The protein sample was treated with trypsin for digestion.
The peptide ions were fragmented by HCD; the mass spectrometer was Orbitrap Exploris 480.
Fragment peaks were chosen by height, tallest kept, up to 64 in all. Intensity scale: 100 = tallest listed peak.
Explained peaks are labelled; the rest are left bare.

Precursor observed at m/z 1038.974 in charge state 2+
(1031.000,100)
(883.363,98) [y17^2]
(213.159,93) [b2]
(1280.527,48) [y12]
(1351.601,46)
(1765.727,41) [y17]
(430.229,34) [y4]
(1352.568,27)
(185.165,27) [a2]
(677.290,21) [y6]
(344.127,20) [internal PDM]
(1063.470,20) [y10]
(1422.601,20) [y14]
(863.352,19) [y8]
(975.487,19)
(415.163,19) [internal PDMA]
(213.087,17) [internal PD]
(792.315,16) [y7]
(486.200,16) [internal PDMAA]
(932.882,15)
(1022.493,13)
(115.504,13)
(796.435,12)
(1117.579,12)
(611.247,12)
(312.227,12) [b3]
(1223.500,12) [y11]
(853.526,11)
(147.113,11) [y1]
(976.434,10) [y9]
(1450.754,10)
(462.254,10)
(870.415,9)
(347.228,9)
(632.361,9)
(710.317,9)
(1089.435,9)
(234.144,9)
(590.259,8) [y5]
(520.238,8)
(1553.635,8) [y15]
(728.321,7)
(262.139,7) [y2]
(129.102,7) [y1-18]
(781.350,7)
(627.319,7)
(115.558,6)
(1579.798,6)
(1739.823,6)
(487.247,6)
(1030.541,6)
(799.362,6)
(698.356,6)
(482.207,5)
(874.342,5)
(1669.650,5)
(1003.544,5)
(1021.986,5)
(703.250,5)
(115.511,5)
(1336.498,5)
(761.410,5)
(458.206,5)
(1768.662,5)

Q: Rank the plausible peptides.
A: VLVPDMAAGC[Carbamidomethyl]SLADSC[Carbamidomethyl]PADK
Posterior probability: 0.99